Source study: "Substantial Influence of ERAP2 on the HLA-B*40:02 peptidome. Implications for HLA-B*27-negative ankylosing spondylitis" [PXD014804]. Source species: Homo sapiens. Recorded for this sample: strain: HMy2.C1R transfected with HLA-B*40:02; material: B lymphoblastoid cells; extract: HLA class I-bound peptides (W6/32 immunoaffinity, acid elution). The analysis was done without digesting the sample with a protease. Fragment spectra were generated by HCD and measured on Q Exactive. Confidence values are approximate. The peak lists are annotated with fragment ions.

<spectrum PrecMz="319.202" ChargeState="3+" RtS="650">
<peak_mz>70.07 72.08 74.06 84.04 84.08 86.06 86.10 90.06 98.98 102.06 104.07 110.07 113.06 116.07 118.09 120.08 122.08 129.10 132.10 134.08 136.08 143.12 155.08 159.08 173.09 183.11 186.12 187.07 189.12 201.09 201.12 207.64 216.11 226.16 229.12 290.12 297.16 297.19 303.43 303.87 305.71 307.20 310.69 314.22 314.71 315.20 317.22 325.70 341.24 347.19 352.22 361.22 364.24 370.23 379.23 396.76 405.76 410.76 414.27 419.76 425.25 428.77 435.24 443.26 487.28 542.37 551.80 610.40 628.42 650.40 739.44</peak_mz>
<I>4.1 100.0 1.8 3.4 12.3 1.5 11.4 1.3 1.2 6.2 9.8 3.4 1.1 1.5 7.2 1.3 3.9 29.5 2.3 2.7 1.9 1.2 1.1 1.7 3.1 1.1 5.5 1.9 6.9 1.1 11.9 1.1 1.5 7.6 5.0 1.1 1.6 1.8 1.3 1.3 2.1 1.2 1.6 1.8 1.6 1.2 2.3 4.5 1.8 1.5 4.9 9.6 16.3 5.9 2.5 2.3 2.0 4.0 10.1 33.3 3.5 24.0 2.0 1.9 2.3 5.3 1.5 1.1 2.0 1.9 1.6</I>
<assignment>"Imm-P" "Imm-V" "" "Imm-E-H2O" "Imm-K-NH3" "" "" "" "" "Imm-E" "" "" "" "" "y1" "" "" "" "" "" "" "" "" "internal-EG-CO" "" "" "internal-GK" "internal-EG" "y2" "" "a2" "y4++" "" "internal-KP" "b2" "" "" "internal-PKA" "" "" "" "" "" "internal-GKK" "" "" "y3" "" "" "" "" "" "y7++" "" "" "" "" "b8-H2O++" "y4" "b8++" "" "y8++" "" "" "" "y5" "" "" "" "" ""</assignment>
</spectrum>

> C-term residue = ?
Valine (V).

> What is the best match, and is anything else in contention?
- VEGKKPKAV (secure)

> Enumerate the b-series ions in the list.
b2 and b8.

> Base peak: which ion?
Peak m/z 72.08 -> Imm-V: the immonium ion of valine.

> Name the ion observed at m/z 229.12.
The peak at m/z 229.12 is assigned to b2, which represents the first 2 residues (VE), charge 1+.